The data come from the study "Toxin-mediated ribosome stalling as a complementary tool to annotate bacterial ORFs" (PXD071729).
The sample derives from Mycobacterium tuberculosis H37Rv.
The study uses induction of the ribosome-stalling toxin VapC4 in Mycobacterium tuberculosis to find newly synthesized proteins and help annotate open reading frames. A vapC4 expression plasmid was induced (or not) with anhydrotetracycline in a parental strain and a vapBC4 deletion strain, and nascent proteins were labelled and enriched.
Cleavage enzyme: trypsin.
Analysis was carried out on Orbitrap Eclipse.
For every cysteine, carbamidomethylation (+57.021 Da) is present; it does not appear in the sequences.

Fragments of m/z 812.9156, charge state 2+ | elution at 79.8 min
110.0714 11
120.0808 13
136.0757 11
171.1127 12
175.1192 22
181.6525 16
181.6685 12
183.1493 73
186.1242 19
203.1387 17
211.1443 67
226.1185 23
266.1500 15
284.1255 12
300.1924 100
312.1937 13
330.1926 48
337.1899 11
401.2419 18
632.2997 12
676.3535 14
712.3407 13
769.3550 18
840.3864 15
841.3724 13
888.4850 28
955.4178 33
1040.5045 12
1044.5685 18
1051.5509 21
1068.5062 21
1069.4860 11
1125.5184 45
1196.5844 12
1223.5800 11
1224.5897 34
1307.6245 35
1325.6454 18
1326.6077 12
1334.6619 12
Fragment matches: 203.1387 -> y2 +LA | 300.1924 -> y3 +P | 401.2419 -> y4 +T | 632.2997 -> b6 | 769.3550 -> b7 +H | 840.3864 -> b8 +A | 955.4178 -> b9 +D | 1068.5062 -> b10 +L | 1125.5184 -> b11 +G | 1224.5897 -> b12 +V | 1325.6454 -> b13 +T | 1307.6245 -> b13-H2O | 1040.5045 -> a10 | 171.1127 -> internal-LG | 183.1493 -> internal-PL-CO | 211.1443 -> internal-PL | 312.1937 -> internal-TPL | 110.0714 -> immonium H
Possible identities:
1. STSEQVHADLGVTPLA (confident, 99%)
Modifications: none; Precursor error: +3.8 ppm; Bonds covered: 9 of 15; Protein match: Uncharacterized protein Rv1815 (Rv1815, P9WLR9); Protein positions: 206-221; Precursor neutral mass: 1623.817 Da; Residues the ladder does not order: S1-V6, L15-A16